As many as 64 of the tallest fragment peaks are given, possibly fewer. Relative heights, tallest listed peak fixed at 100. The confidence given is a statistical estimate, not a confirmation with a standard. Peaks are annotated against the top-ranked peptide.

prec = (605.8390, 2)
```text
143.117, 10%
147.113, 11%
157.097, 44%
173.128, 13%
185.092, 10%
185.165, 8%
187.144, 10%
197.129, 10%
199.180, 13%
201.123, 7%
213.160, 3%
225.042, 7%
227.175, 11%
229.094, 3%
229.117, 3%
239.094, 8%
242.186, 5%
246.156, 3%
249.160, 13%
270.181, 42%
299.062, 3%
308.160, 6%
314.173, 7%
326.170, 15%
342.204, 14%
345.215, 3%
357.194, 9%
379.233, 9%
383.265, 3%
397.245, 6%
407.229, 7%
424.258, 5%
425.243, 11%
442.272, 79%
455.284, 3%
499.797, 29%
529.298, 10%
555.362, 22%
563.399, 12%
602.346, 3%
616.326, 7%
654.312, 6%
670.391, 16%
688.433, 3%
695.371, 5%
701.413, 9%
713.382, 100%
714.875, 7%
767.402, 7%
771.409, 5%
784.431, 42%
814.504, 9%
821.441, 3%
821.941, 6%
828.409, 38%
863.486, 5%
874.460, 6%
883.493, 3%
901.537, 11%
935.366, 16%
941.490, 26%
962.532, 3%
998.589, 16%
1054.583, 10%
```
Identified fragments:
713.382	y7
157.097	b1
270.181	b2
828.409	y8
941.490	y9
326.170	internal LDP
342.204	internal LLD
199.180	internal LL-CO
227.175	internal LL
425.243	y4-NH3
147.113	y1
529.298	y5
1054.583	y10
185.092	internal PS
357.194	y7++
616.326	y6
201.123	internal LD-CO
242.186	a2
424.258	y4-H2O
695.371	y7-H2O
345.215	y3
229.117	internal LD
383.265	b3
Best candidate: (+43.01)-LLLDPSSPPTK - confident, 99%
Modified residues: carbamylation on the N-terminus; Formula: C54H91N13O18; Mass error: +2.4 ppm; Share of listed intensity explained: 48%; Bonds covered: 8 of 10; Protein: Ragulator complex protein LAMTOR1 (LAMTOR1, Q6IAA8); Position in protein: 21-31; Species: Homo sapiens; Precursor neutral mass: 1209.663 Da; Residues the ladder does not order: S7-P8, P9-T10

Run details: Organism(s): Homo sapiens. Conditions of this sample: strain: NB4; material: cells; medium: RPMI-1640; method: label-free nanoLC-MS/MS, Q Exactive, Top10 HCD. Proteins were digested with trypsin. Fragmentation technique: HCD.